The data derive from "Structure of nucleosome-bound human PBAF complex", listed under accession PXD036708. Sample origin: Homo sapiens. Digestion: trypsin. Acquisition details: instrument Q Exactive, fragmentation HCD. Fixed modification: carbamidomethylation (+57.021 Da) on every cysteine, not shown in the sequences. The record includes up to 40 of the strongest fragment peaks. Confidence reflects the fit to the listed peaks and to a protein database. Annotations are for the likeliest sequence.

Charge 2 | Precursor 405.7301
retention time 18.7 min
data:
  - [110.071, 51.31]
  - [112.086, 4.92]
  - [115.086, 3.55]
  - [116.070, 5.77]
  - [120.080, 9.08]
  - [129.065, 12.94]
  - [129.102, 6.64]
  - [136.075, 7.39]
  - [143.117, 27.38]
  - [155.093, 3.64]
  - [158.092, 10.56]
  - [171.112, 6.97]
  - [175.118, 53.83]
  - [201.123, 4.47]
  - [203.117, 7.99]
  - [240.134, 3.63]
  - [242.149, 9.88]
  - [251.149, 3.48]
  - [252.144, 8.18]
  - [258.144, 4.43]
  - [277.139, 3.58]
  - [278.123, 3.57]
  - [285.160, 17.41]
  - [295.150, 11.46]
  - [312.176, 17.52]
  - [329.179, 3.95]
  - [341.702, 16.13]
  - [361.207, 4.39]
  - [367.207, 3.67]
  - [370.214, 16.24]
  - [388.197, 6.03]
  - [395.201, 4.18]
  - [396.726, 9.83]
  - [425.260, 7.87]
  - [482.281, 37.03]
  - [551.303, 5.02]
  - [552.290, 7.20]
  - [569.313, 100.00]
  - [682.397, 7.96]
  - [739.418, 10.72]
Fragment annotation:
* 175.118 = y1 +R
* 312.176 = y2 +H
* 425.260 = y3 +L
* 482.281 = y4 +G
* 569.313 = y5 +S
* 285.160 = y5++
* 682.397 = y6 +L
* 341.702 = y6++
* 739.418 = y7 +G
* 370.214 = y7++
* 129.065 = b2 +AG
* 242.149 = b3 +L
* 329.179 = b4 +S
* 158.092 = y1-NH3
* 295.150 = y2-NH3
* 551.303 = y5-H2O
* 552.290 = y5-NH3
* 361.207 = y7-H2O++
* 396.726 = parent-H2O++
* 143.117 = internal-GL-CO
* 171.112 = internal-GL
* 201.123 = internal-LS
* 240.134 = internal-GLS-H2O
* 251.149 = internal-LH
* 258.144 = internal-GLS
* 395.201 = internal-SGLH
* 110.071 = imm H
* 112.086 = imm R-NH3
Likeliest peptide: AGLSGLHR
How sure: high
Error: -6.3 ppm; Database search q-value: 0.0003; Organism: Homo sapiens; Specificity: one end was not made by the enzyme; Order not shown by the fragments: none